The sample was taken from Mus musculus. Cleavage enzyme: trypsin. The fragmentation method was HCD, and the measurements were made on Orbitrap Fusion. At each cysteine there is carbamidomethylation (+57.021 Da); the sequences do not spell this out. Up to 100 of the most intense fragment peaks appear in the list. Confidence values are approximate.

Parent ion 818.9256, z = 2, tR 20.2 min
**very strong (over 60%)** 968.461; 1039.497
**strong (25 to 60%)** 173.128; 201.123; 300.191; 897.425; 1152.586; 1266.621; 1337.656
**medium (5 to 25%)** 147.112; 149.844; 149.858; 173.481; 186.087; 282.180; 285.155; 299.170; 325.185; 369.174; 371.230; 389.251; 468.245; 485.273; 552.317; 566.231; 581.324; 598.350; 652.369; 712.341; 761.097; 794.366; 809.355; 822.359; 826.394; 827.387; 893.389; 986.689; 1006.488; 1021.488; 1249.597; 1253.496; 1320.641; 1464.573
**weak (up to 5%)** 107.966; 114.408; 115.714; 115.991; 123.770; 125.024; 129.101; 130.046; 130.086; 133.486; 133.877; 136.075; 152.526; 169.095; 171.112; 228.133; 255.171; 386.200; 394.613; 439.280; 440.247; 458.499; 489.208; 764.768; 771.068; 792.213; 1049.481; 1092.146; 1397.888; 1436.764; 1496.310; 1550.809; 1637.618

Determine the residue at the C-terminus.
That is lysine (K).

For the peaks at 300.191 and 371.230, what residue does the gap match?
Observed difference: 71.039. Matching residue: alanine (A). Residue mass: 71.037.

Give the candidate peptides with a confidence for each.
SLVANLAAANCYK(gg)K
Est. probability: 0.99
Close rivals: nothing close

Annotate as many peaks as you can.
y1-H2O (129.101), y1-NH3 (130.086), Imm-Y (136.075), y1 (147.112), internal VA (171.112), a2 (173.128), internal AN (186.087), b2 (201.123), internal NL (228.133), b3-H2O (282.180), internal VAN (285.155), internal ANL (299.170), b3 (300.191), b4 (371.230), y2 (389.251), b5-NH3 (468.245), b5 (485.273), y3 (552.317), b6-NH3 (581.324), b6 (598.350), b7-NH3 (652.369), y4 (712.341), y5-NH3 (809.355), y5 (826.394), y6 (897.425), y7 (968.461), y8 (1039.497), y9 (1152.586), y10-NH3 (1249.597), y10 (1266.621), y11-NH3 (1320.641), y11 (1337.656)